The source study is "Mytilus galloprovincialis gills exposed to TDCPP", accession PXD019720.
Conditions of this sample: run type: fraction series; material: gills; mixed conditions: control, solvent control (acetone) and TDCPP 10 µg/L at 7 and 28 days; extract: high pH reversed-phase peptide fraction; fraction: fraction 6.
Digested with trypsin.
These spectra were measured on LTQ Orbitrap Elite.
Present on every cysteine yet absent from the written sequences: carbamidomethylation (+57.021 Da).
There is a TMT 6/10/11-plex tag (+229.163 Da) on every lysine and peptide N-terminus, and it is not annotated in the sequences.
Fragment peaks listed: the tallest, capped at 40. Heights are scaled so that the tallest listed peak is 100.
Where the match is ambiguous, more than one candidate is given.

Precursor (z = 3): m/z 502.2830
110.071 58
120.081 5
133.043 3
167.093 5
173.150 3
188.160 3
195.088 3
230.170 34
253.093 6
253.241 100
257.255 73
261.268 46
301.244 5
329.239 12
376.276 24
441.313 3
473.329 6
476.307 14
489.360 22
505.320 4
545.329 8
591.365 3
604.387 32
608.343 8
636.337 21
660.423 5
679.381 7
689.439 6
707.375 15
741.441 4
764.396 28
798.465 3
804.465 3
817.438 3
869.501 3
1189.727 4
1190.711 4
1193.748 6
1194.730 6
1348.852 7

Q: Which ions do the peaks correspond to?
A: 376.276 is y1+ +K; 489.360 is y2+ +L; 604.387 is y3+ +D; 741.441 is y4+ +H; 798.465 is y5+ +G; 869.501 is y6+ +A; 329.239 is b1+ +V; 476.307 is b2+ +F; 636.337 is b3+ +C; 707.375 is b4+ +A; 764.396 is b5+ +G; 301.244 is a1+; 608.343 is a3+; 679.381 is a4+; 167.093 is internal GH-CO; 195.088 is internal GH; 253.093 is internal HD; 110.071 is imm. H; 120.081 is imm. F; 133.043 is imm. C(cam); 230.170 is tag ion

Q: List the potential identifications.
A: VFCAGHDLK
Reliability: 99%

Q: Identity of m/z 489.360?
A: You are looking at y2+ at m/z 489.360, which corresponds to the last 2 residues (LK), charge 1+.

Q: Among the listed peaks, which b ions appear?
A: b1, b2, b3, b4 and b5.